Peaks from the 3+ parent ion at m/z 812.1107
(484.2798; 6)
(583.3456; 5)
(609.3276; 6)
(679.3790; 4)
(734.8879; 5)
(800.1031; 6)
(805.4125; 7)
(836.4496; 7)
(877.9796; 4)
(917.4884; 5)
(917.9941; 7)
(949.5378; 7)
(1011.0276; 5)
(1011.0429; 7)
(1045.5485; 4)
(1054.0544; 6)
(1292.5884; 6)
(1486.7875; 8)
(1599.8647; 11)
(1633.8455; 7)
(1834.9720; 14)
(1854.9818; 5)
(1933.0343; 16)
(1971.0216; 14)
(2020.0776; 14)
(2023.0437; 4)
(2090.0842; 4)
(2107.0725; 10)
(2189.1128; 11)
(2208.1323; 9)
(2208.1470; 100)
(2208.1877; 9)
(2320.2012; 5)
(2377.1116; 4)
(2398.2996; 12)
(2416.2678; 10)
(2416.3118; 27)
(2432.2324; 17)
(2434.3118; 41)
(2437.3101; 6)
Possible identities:
- LITSSVSLKGNQQEINLSFVEK: 90%
Modifications: none; Monoisotopic mass: 2433.3115 Da; Intensity explained: 55%; Backbone bonds with an ion: 9 of 21; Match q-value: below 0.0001; Organism: Chryseobacterium nematophagum; Measured neutral mass: 2433.310 Da; Order not shown by the fragments: S7-L8, K9-E14, N16-L17, S18-K22
Annotated peaks:
mz,ion
484.2798,b5-H2O+
583.3456,b6-H2O+
609.3276,y5+
734.8879,b14-NH3++
836.4496,y7+
917.4884,y16++
917.9941,y16++ isotope
949.5378,y8+
1045.5485,y19-NH3++
1054.0544,y19++
1633.8455,y14+
1933.0343,y17+
2020.0776,y18+
2090.0842,y19-NH3+
2107.0725,y19+
2208.1470,y20+
2434.3118,precursor+

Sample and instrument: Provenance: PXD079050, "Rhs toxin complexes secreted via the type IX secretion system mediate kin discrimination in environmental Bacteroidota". The analysed material came from Chryseobacterium nematophagum. The digestion used trypsin. The mass spectrometer used for acquisition was timsTOF HT.